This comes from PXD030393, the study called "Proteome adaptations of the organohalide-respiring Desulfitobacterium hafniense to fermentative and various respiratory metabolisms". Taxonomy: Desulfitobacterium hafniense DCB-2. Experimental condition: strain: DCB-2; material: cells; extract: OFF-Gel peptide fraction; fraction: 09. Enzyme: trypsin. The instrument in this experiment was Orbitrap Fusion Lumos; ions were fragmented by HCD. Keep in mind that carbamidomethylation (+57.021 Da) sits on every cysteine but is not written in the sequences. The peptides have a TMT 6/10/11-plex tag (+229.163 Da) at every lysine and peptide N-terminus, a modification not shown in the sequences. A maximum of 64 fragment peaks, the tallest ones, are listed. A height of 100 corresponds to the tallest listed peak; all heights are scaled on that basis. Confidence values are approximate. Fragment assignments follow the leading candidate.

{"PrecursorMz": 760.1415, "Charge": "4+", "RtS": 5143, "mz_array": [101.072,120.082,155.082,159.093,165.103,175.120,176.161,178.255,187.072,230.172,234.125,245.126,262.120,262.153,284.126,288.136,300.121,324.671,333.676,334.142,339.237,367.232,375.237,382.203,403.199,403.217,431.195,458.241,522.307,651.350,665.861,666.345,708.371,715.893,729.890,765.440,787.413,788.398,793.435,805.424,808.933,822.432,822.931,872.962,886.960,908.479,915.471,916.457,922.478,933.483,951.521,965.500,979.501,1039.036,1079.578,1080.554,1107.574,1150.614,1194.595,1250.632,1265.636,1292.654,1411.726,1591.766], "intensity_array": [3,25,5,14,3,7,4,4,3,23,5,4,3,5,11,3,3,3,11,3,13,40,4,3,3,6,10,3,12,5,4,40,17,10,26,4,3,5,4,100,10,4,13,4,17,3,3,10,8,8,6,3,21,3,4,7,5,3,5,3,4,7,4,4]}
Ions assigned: Q immonium 101.072; F immonium 120.082; internal PG 155.082; W immonium 159.093; y1 175.120; internal GE 187.072; intact tag 230.172; internal NF-CO 234.125; y2-NH3 245.126; internal NF 262.120; y2 262.153; internal PGE 284.126; internal PSD 300.121; b4-H2O++ 324.671; b4++ 333.676; internal GEF 334.142; a1 339.237; b1 367.232; y3 375.237; b5++ 382.203; y7++ 403.217; internal PGEF 431.195; y8-H2O++ 458.241; y4 522.307; y5 651.350; b10++ 665.861; b4 666.345; y6 708.371; b11++ 729.890; y7-H2O 787.413; y7-NH3 788.398; y7 805.424; b12++ 822.931; b13++ 886.960; y8-H2O 915.471; y8-NH3 916.457; b14++ 922.478; y8 933.483; b15++ 979.501; y9 1080.554; y10 1194.595; y11 1265.636
Matches:
  HPSDPVTRPNQWQANFQPGEFISR [0.99]
PTMs: only the fixed ones
Monoisotopic mass: 3036.5157 Da
Share of listed intensity explained: 84%
Cleavages seen: 17 of 23
Measured neutral mass: 3036.537 Da